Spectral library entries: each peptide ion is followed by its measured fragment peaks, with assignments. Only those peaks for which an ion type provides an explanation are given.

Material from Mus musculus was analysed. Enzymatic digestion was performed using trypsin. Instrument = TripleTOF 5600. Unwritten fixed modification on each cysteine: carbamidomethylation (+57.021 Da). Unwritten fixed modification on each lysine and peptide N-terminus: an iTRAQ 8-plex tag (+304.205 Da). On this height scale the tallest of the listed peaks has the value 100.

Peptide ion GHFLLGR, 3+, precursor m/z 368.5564
(110.070, 100.00) (immonium H); (112.086, 3.99) (immonium R-NH3); (158.090, 15.58) (y1-NH3); (171.113, 3.74) (internal LG); (175.117, 21.31) (y1); (215.111, 14.20) (y2-NH3); (232.138, 8.65) (y2); (233.163, 11.50) (internal FL-CO); (250.151, 5.99) (b2++); (261.159, 8.04) (internal FL);
(305.209, 4.85) (cleaved tag); (328.198, 10.25) (y3-NH3); (345.223, 22.18) (y3); (362.231, 75.68) (b1); (458.306, 31.96) (y4); (471.297, 18.18) (a2); (499.291, 20.74) (b2); (605.379, 28.81) (y5)
Assignment confidence: very high, 99%